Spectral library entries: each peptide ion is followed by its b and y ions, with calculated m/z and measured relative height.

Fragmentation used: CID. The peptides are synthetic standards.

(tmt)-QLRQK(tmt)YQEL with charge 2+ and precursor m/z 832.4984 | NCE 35
358.229; 40 (b1)
471.313; 30 (b2)
552.266; 10 (y4)
556.869; 80 (b5++)
597.346; 30 (y7++)
627.414; 60 (b3)
638.401; 150 (b6++)
653.888; 30 (y8++)
702.430; 250 (b7++)
755.473; 100 (b4)
766.951; 999 (b8++)
909.524; 40 (y5)
1037.583; 60 (y6)
1112.730; 20 (b5)
1193.684; 30 (y7)
1275.794; 20 (b6)
1306.768; 40 (y8)

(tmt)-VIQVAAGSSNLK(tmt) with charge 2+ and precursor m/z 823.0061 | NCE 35
329.239; 400 (b1)
376.276; 280 (y1)
442.323; 390 (b2)
489.360; 120 (y2)
570.381; 789 (b3)
603.403; 120 (y3)
669.450; 679 (b4)
690.435; 210 (y4)
740.487; 659 (b5)
777.467; 200 (y5)
811.524; 370 (b6)
834.488; 599 (y6)
868.545; 180 (b7)
905.525; 589 (y7)
955.577; 130 (b8)
976.562; 999 (y8)
1042.609; 30 (b9)
1075.631; 440 (y9)
1156.652; 100 (b10)
1203.689; 400 (y10)
1269.736; 180 (b11)
1316.774; 490 (y11)

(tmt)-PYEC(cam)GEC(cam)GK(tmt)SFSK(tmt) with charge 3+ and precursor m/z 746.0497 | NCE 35
376.276; 213 (y1)
463.308; 298 (y2)
490.286; 213 (b2)
527.837; 128 (y5++)
556.347; 340 (y6++)
610.376; 298 (y3)
619.329; 574 (b3)
636.363; 999 (y7++)
697.408; 510 (y4)
700.884; 128 (y8++)
729.395; 361 (y9++)
770.370; 659 (b9++)
779.360; 128 (b4)
809.410; 510 (y10++)
813.886; 319 (b10++)
836.381; 64 (b5)
873.931; 361 (y11++)
887.421; 276 (b11++)
930.937; 128 (b12++)
955.463; 340 (y12++)
965.424; 425 (b6)
1054.666; 64 (y5)
1111.688; 64 (y6)
1125.454; 85 (b7)
1182.476; 64 (b8)
1271.718; 42 (y7)
1457.782; 42 (y9)
1617.813; 21 (y10)

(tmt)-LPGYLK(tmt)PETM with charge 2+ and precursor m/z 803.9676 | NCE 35
343.254; 380 (b1)
477.201; 60 (y4)
497.328; 20 (b3)
565.871; 330 (b6++)
614.397; 10 (b7++)
632.844; 150 (y9++)
660.392; 60 (b4)
678.918; 310 (b8++)
729.442; 90 (b9++)
773.476; 60 (b5)
834.459; 130 (y5)
947.543; 80 (y6)
1110.607; 40 (y7)
1130.734; 70 (b6)
1167.628; 30 (y8)
1264.681; 999 (y9)

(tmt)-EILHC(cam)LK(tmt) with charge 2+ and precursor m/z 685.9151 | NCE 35
359.213; 549 (b1)
376.276; 380 (y1)
393.728; 90 (y4++)
450.270; 20 (y5++)
472.297; 639 (b2)
489.360; 380 (y2)
506.812; 60 (y6++)
585.381; 789 (b3)
649.390; 789 (y3)
722.440; 320 (b4)
786.449; 999 (y4)
882.471; 200 (b5)
899.533; 589 (y5)
995.555; 170 (b6)
1012.617; 360 (y6)

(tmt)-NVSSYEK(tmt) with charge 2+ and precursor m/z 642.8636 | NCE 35
344.213; 599 (b1)
376.276; 500 (y1)
378.210; 10 (y4++)
421.727; 10 (y5++)
443.282; 470 (b2)
471.261; 110 (y6++)
505.318; 230 (y2)
530.314; 270 (b3)
617.346; 210 (b4)
668.382; 220 (y3)
755.414; 350 (y4)
780.409; 140 (b5)
842.446; 999 (y5)
909.452; 400 (b6)
941.514; 370 (y6)

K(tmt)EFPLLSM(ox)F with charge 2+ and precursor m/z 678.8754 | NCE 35
313.122; 150 (y2)
366.218; 10 (b4++)
400.154; 340 (y3)
479.302; 130 (b6++)
487.308; 140 (b2)
513.238; 270 (y4)
522.818; 150 (b7++)
596.336; 999 (b8++)
626.322; 30 (y5)
634.376; 589 (b3)
723.375; 509 (y6)
731.429; 10 (b4)
844.513; 350 (b5)
870.443; 120 (y7)
957.597; 739 (b6)
1044.629; 290 (b7)

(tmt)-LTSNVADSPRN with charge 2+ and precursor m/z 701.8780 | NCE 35
343.254; 70 (b1)
386.215; 30 (y3)
444.302; 40 (b2)
473.247; 719 (y4)
531.334; 20 (b3)
588.274; 20 (y5)
635.851; 170 (b10++)
645.377; 450 (b4)
659.311; 40 (y6)
744.445; 90 (b5)
758.379; 10 (y7)
815.482; 70 (b6)
872.422; 20 (y8)
930.509; 999 (b7)
959.454; 40 (y9)
1017.541; 100 (b8)
1060.502; 110 (y10)

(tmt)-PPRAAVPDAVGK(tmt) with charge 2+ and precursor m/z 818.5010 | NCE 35
376.276; 80 (y1)
433.297; 220 (y2)
517.303; 60 (b8++)
532.366; 70 (y3)
552.822; 10 (b9++)
580.377; 50 (b3)
602.356; 40 (b10++)
603.403; 999 (y4)
630.867; 10 (b11++)
651.414; 20 (b4)
718.430; 30 (y5)
722.451; 60 (b5)
821.519; 30 (b6)
914.551; 30 (y7)
985.588; 30 (y8)
1033.599; 869 (b8)
1056.625; 60 (y9)
1104.636; 50 (b9)
1203.705; 100 (b10)
1260.726; 50 (b11)
1309.779; 20 (y11)

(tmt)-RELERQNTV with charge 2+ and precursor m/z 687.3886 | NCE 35
386.271; 363 (b1)
430.235; 91 (y7++)
457.274; 254 (b5++)
461.235; 36 (y4)
494.757; 18 (y8++)
515.314; 236 (b2)
521.304; 309 (b6++)
578.325; 618 (b7++)
617.337; 999 (y5)
628.398; 636 (b3)
746.379; 73 (y6)
757.441; 818 (b4)
859.463; 345 (y7)
913.542; 127 (b5)
988.506; 436 (y8)
1155.643; 36 (b7)